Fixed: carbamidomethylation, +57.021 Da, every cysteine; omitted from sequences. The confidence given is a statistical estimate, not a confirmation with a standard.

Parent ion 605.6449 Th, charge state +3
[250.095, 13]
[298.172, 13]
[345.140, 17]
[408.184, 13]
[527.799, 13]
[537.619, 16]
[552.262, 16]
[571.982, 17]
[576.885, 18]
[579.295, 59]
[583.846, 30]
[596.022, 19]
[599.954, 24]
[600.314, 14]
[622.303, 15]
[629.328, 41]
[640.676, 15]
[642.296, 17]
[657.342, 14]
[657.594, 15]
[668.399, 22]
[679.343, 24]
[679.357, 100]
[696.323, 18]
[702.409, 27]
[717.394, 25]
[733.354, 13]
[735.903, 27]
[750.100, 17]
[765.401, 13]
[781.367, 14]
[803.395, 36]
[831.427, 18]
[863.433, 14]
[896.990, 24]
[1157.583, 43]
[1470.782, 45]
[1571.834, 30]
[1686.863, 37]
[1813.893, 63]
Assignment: AGDTITVYYEIKEGQK
How sure: 90%
Modifications: none
Protein's organism: Chryseobacterium nematophagum
Residues the ladder does not order: A1-G2, T6-V7, Y8-E10, I11-K16
Assignments: 345.140 = b4, 579.295 = y9++, 679.357 = y11++, 702.409 = y6, 735.903 = y12++, 803.395 = b8-H2O, 863.433 = y15-H2O++, 1157.583 = y9, 1470.782 = y12, 1571.834 = y13, 1686.863 = y14

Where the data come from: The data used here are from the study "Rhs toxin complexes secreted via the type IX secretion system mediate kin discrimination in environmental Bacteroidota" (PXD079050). Taxonomy: Chryseobacterium nematophagum. The sample: material: culture supernatant (secreted proteins); time: overnight culture; extract: TCA precipitation. For digestion, trypsin was used. Source instrument: timsTOF HT.